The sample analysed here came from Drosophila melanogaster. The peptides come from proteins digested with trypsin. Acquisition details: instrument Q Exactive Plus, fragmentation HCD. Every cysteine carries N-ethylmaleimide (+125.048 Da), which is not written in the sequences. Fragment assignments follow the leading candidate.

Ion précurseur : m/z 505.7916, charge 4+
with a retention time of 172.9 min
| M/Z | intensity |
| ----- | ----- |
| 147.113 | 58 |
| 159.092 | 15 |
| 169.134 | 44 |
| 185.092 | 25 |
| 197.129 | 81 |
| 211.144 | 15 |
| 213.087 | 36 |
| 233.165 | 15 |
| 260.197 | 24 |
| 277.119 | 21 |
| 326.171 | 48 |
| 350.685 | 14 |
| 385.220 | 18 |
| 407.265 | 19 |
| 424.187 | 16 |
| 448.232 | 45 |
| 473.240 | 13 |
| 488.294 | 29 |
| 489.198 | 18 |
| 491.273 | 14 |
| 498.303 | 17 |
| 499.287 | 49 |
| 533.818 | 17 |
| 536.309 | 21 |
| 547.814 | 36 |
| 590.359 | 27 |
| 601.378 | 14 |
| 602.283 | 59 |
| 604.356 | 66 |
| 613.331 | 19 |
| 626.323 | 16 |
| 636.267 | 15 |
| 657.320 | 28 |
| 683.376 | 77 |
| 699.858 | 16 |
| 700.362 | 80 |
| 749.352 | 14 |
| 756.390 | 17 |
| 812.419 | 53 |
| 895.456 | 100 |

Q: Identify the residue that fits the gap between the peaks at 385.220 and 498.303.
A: Gap: 113.083 | Match: leucine or isoleucine (L/I) | Residue mass: 113.084

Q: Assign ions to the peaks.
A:
| m/z | ion |
|---|---|
| 147.113 | y1 |
| 385.220 | y3 |
| 498.303 | y4 |
| 613.331 | y5 |
| 700.362 | y6 |
| 350.685 | y6++ |
| 657.320 | b7 |
| 756.390 | b8 |
| 499.287 | b10++ |
| 547.814 | b11++ |
| 604.356 | b12++ |

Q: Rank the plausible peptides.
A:
  KEGGLGDVKIPLLSDLTHK	very strong